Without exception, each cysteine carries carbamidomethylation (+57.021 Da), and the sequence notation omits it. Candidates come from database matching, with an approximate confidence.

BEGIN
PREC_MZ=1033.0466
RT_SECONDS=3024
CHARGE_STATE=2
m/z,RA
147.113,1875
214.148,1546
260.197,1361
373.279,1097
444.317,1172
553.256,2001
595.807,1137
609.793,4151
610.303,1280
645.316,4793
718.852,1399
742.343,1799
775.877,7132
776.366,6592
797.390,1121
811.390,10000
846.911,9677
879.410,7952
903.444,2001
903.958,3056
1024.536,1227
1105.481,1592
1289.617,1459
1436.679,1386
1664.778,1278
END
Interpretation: AQEEQRHPELAFNAALLK (prob. 99%)
Modifications: none
Theoretical neutral mass: 2064.0752 Da
Error: +1.7 ppm
Cleavages seen: 11 of 17
Measured neutral mass: 2064.079 Da
Order not fixed by the main ion series: A1-R6, P8-E9
Labelled peaks: 147.113: y1, 260.197: y2, 373.279: y3, 444.317: y4, 742.343: b6, 879.410: b7, 1105.481: b9, 553.256: b9++, 609.793: b10++, 1289.617: b11, 645.316: b11++, 1436.679: b12, 718.852: b12++, 775.877: b13++, 811.390: b14++, 846.911: b15++, 903.444: b16++, 1024.536: p-NH3++

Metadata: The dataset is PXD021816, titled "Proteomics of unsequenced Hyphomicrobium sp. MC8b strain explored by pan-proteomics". Sample origin: Hyphomicrobium sp. MC8b. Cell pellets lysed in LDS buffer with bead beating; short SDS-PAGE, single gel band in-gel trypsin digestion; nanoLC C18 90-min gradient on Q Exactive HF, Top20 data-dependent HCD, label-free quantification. Proteolysis: trypsin. Analysis was carried out on Q Exactive HF.